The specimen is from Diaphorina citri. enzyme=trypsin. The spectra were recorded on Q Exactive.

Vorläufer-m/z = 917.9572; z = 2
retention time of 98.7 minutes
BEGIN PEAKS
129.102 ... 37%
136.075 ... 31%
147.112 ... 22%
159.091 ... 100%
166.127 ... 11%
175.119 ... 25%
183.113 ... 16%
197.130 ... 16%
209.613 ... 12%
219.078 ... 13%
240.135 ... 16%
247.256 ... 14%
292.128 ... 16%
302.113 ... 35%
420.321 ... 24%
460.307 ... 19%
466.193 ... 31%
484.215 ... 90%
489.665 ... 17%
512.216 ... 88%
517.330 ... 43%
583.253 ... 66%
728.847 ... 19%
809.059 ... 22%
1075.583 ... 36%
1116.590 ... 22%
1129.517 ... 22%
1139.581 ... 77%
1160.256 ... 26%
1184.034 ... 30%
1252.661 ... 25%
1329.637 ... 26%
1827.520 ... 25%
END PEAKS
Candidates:
1. [Gln->pyro-Glu]-QVDWALGEAM[Oxidation]AFGSLLK	probable
Chemical formula: C84H127N19O25S | Precursor error: +1.5 ppm | Explained intensity: 64% | Bonds covered: 6 of 16 | Taxon: Diaphorina citri | Observed mass: 1833.900 Da | Residues the ladder does not order: Q1-W4, G7-F12, S14-L16
Labelled peaks: 147.112 is y(1), 460.307 is y(4), 517.330 is y(5), 1139.581 is y(11), 1252.661 is y(12), 512.216 is b(4), 583.253 is b(5), 129.102 is y(1)-H2O, 1075.583 is y(11)-CH4SO, 183.113 is a(2), 484.215 is a(4), 219.078 is int. AM[Oxidation], 292.128 is int. FGS, 302.113 is int. DW, 159.091 is W immonium